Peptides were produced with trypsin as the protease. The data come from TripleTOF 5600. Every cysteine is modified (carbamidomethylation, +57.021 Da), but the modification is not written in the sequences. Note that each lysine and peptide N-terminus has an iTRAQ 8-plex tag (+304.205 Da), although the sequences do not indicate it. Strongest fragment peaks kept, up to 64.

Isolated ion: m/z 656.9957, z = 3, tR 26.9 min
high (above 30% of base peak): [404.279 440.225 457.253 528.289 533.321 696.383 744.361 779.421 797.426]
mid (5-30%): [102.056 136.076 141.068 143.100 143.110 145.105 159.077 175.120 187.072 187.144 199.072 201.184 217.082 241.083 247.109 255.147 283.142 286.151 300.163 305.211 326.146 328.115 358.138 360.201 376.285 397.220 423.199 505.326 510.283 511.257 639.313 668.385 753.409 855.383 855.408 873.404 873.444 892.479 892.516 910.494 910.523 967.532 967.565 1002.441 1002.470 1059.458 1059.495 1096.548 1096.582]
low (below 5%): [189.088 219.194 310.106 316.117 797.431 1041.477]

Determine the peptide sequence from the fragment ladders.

The 3+ precursor at m/z 656.9957 corresponds to a neutral mass of 1967.965 Da.

The y series goes from the C-terminus, and its starting value is water plus a proton (19.018):
y1 175.120: +156.102 = R
y3 360.201: +185.081 = perhaps A + N, or G + Q (order unknown)
y4 457.253: +97.052 = P
y5 528.289: +71.036 = A
y7 744.361: +216.072 = perhaps D + T, or E + S (order unknown)
y8 873.404: +129.043 = E
y9 1002.441: +129.037 = E
y10 1059.458: +57.017 = G
What is left from the last y ion to MH+: 909.51 = a stretch that the mass alone does not identify

We read the b series from the N-terminus, starting from a proton (1.007):
b1 404.279: +403.272 = V with the terminal +304.21
b2 533.321: +129.042 = E
b3 696.383: +163.062 = Y
b4 797.431: +101.048 = T
b5 910.523: +113.092 = L/I
b6 967.532: +57.009 = G
b7 1096.582: +129.050 = E

What the steps support is VEYTLGEE{216.072}AP{185.081}R; they leave the rest open. Any L could be I.

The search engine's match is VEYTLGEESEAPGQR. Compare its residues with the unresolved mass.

SE accounts for the 216.072 gap (calc. 216.075).
GQ accounts for the 185.081 gap (calc. 185.080).
Whole peptide: calculated 1967.974 Da, measured 1967.965.

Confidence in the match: firm, 99%
Identified fragments: imm Y at 136.076, internal GE-CO at 159.077, y1 at 175.120, internal GE at 187.072, internal ES-CO at 189.088, internal ES-H2O at 199.072, internal ES at 217.082, internal PGQ at 283.142, y2-NH3 at 286.151, tag ion at 305.211, y3 at 360.201, a1 at 376.285, b1 at 404.279, y4-NH3 at 440.225, y4 at 457.253, a2 at 505.326, y5-NH3 at 511.257, y5 at 528.289, b2 at 533.321, y6-H2O at 639.313, a3 at 668.385, b3 at 696.383, y7 at 744.361, b4-H2O at 779.421, b4 at 797.431, y8-H2O at 855.408, y8 at 873.404, b5-H2O at 892.516, b5 at 910.523, b6 at 967.532, y9 at 1002.441, y10-H2O at 1041.477, y10 at 1059.458, b7 at 1096.582